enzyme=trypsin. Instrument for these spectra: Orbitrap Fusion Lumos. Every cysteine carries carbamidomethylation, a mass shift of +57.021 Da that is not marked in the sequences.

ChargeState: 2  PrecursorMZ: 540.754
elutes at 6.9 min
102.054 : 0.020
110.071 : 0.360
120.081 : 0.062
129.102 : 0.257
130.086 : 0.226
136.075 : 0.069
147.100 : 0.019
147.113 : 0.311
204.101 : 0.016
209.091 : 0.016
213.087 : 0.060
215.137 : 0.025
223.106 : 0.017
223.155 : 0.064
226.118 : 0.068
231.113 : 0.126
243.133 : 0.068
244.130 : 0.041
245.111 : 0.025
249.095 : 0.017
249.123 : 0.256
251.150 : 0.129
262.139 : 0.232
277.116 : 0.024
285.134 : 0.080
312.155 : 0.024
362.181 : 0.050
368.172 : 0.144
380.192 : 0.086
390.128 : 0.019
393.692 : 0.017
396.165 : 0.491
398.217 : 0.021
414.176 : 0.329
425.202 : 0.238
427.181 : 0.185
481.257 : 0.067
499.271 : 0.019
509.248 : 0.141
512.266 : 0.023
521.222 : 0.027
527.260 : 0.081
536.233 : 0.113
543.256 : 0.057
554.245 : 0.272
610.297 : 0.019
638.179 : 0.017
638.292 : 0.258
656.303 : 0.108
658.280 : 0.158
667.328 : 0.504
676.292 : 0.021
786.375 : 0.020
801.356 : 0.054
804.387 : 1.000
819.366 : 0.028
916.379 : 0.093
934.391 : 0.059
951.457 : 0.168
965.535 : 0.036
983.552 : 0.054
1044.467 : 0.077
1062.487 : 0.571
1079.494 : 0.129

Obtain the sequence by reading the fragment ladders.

Precursor record: m/z 540.754 | charge 2+ | neutral mass 1079.493 Da.

y series read C-terminus first; origin at water plus a proton (19.018):
y1 147.113: +128.095 = K
y2 262.139: +115.026 = D
y3 425.202: +163.063 = Y
y4 554.245: +129.043 = E
y5 667.328: +113.083 = L/I
y6 804.387: +137.059 = H
y7 951.457: +147.070 = F
What remains between the final y ion and the whole peptide (MH+)? 129.04 = E

Reading from the N-terminal end, the b series starts at a proton (1.007):
b2 277.116: +276.109 = a gap consistent with E + F
b3 414.176: +137.060 = H
b4 527.260: +113.084 = L/I
b5 656.303: +129.043 = E
b6 819.366: +163.063 = Y
b7 934.391: +115.025 = D
Difference between MH+ less water and the last b ion: 128.10 = K

The peptide assignment is EFHLEYDK, for which the calculated mass is 1079.492 Da. These steps cannot tell L from I.

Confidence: 99%
Marked peaks: 804.387 = y_6, 667.328 = y_5, 396.165 = b_3-H2O, 110.071 = H immonium, 414.176 = b_3, 147.113 = y_1, 554.245 = y_4, 638.292 = b_5-H2O, 129.102 = y_1-H2O, 249.123 = a_2, 425.202 = y_3, 262.139 = y_2, 130.086 = y_1-NH3, 951.457 = y_7, 509.248 = b_4-H2O, 251.150 = int(HL), 536.233 = y_4-H2O, 656.303 = b_5, 916.379 = b_7-H2O, 380.192 = int(HLE), 527.260 = b_4, 285.134 = int(FH), 136.075 = Y immonium, 243.133 = int(LE), 223.155 = int(HL-CO), 120.081 = F immonium, 934.391 = b_7, 543.256 = int(HLEY), 801.356 = b_6-H2O, 362.181 = int(HLE-H2O), 244.130 = y_2-H2O, 819.366 = b_6, 521.222 = int(LEYD), 245.111 = y_2-NH3, 215.137 = int(LE-CO), 277.116 = b_2, 398.217 = int(FHL), 102.054 = a_1, 786.375 = y_6-H2O, 393.692 = y_6-H2O^2